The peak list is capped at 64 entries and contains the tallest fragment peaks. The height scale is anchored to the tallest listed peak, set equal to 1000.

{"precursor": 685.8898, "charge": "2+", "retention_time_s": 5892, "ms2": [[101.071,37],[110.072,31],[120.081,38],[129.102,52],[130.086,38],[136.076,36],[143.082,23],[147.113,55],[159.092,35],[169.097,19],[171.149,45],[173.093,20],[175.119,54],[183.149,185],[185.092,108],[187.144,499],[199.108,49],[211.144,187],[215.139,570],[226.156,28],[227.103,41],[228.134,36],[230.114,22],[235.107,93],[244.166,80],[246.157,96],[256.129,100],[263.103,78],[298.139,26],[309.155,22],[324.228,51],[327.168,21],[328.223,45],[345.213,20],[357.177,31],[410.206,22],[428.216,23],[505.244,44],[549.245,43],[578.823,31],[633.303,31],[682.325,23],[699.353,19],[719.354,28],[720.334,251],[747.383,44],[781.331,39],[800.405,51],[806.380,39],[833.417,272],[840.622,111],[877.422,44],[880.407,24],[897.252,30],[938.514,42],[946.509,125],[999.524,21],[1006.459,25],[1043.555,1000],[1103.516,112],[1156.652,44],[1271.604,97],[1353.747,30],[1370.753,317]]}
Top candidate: TIIPLISQC[Carbamidomethyl]TPK [99%]
Modified residues: carbamidomethylation on C9
Calculated mass: 1369.7639 Da
Matched intensity: 63%
Fragment assignments:
* 1043.56 = y(9)
* 215.14 = b(2)
* 187.14 = a(2)
* 833.42 = y(7)
* 720.33 = y(6)
* 211.14 = internal-IP
* 183.15 = internal-IP-CO
* 946.51 = y(8)
* 244.17 = y(2)
* 147.11 = y(1)
* 129.10 = y(1)-H2O
* 324.23 = internal-IIP
* 199.11 = internal-TP
* 328.22 = b(3)
* 505.24 = y(4)
* 130.09 = y(1)-NH3
* 101.07 = immonium Q
* 578.82 = y(10)(2+)
* 633.30 = y(5)
* 226.16 = y(2)-H2O
* 345.21 = y(3)
* 699.35 = internal-PLISQC[Carbamidomethyl]

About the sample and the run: The sample comes from Rattus norvegicus. The digestion used trypsin. Acquired on Q Exactive.